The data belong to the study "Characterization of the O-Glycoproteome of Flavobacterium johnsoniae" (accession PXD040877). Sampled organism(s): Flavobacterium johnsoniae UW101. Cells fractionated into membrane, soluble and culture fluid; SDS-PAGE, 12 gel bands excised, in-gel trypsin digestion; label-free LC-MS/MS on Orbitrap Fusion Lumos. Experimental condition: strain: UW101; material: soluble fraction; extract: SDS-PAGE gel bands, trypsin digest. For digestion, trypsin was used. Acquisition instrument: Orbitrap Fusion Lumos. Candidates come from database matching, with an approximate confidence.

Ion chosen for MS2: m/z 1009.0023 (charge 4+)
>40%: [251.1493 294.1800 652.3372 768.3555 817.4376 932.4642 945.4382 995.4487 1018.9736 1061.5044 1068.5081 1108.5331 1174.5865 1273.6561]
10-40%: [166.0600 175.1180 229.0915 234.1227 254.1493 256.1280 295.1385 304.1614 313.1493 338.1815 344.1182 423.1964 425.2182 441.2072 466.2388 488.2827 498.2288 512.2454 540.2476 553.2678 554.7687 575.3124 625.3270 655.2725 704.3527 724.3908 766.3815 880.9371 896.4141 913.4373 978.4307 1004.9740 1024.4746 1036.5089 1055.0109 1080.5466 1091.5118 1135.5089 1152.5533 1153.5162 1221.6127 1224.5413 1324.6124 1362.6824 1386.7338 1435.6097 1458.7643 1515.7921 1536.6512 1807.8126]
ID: FNDKPEQGSRPM(+15.99)SVTAAGFVPASGAGALVIEDLESALER (confidence 90%)
PTMs: oxidation on M12
Matched intensity: 42%
Bonds covered: 15 of 38
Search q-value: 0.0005
Organism: Flavobacterium johnsoniae
Peak assignments:
* 1068.5081 = b20²⁺
* 1174.5865 = y10
* 1061.5044 = y9
* 1273.6561 = y11
* 1018.9736 = b19²⁺
* 932.4642 = y8
* 817.4376 = y7
* 945.4382 = b18²⁺
* 1386.7338 = y12
* 575.3124 = y5
* 175.1180 = y1
* 256.1280 = internal-PAS
* 704.3527 = y6
* 234.1227 = a2
* 313.1493 = internal-PASG
* 441.2072 = internal-PASGAG
* 488.2827 = y4
* 1152.5533 = b22²⁺
* 304.1614 = y2